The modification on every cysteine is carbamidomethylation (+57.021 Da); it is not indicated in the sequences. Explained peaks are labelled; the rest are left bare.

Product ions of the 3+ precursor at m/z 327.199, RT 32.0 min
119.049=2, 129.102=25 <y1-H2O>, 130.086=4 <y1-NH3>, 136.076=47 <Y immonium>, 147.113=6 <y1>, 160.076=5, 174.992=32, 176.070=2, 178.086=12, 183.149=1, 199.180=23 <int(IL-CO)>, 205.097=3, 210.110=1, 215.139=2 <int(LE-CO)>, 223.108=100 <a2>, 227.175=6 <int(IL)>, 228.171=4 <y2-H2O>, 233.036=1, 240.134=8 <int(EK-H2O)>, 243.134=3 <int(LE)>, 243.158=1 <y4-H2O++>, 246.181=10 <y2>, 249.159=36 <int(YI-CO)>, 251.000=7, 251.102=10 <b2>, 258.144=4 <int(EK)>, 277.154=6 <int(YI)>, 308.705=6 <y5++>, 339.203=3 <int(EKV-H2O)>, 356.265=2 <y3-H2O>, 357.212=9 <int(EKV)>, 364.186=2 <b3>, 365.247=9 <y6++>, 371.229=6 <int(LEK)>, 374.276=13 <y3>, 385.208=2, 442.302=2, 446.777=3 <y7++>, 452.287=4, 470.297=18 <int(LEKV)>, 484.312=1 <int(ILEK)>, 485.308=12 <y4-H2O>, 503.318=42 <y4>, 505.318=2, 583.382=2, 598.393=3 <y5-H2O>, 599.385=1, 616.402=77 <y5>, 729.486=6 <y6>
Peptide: SYILEKVK (fairly confident) or SYLIEKVK (doubtful)
Leucine and isoleucine cannot be told apart here.
Modifications: none | Formula: C46H78N10O13 | Monoisotopic mass: 978.5750 Da | Cleavages seen: 7 of 7 | Measured neutral mass: 978.575 Da | Stretches of unproven order: none

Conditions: Species sampled: Homo sapiens. Protease: trypsin. These are HCD spectra.